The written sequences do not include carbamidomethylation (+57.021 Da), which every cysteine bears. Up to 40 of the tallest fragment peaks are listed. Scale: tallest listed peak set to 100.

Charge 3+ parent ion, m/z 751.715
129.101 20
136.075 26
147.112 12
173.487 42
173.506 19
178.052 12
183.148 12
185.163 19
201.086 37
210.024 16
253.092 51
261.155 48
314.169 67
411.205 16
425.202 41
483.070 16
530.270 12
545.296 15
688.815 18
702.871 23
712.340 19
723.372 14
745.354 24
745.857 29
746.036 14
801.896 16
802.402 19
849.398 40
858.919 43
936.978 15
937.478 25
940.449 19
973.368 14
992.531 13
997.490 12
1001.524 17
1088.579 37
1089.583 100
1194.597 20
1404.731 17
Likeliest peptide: HDKPSFHPLSDDLINYINK
Probability: 99%
Runners-up: none found
Chemical formula: C102H153N27O31
Theoretical neutral mass: 2252.1226 Da
Intensity explained: 55%
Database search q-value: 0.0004
Protein match: Cathepsin B (Ctsb, P10605)
Position in protein: 18-36
Peptide ends: one end was not made by the enzyme
Stretches of unproven order: H1-D2, P4-F6, P8-L9, S10-D11
Peak identities:
m/z 129.101: y_1-18
m/z 136.075: immonium Y
m/z 147.112: y_1
m/z 253.092: b_2
m/z 261.155: y_2
m/z 425.202: b_7(2+)
m/z 530.270: b_9(2+)
m/z 688.815: b_12(2+)
m/z 702.871: y_12(2+)
m/z 712.340: b_6
m/z 745.354: b_13(2+)
m/z 745.857: b_13(2+) M+1
m/z 746.036: p-17(3+)
m/z 801.896: b_14(2+)
m/z 802.402: b_14(2+) M+1
m/z 849.398: b_7
m/z 858.919: b_15(2+)
m/z 936.978: y_16(2+)
m/z 937.478: y_16(2+) M+1
m/z 940.449: b_16(2+)
m/z 992.531: y_8
m/z 1194.597: y_10
m/z 1404.731: y_12

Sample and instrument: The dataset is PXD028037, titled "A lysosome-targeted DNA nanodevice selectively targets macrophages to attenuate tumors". Sample species: Mus musculus. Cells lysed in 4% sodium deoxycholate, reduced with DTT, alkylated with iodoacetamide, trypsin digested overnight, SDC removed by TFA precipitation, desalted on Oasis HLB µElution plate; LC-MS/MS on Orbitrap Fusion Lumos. Peptides were generated by digestion with trypsin. The instrument was Orbitrap Fusion Lumos, and the fragmentation method was HCD.